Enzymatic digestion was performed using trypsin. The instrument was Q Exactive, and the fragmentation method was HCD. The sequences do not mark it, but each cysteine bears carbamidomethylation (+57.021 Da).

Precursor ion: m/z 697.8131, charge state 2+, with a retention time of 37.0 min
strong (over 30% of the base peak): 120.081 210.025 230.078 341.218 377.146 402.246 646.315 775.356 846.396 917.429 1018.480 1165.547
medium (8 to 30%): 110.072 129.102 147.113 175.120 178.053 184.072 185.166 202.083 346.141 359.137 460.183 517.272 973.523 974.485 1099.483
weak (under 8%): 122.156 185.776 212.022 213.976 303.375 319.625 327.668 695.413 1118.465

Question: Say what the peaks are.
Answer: 120.081 is Imm-F, 175.120 is y1, 202.083 is a2, 230.078 is b2, 359.137 is b3-H2O, 377.146 is b3, 402.246 is y3, 460.183 is b4-H2O, 517.272 is y4, 646.315 is y5, 775.356 is y6, 846.396 is y7, 917.429 is y8, 1018.480 is y9, 1165.547 is y10

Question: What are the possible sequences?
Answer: {"NDFTAAEEDQVR": "99%"}

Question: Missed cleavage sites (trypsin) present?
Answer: No.

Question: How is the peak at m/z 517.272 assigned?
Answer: The peak at m/z 517.272 is the ion y4, which here means the last 4 residues (DQVR), charge 1+.

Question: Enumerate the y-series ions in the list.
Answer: y1, y3, y4, y5, y6, y7, y8, y9 and y10.

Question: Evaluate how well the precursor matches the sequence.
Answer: Error +0.5 ppm vs. calculated m/z 697.8128.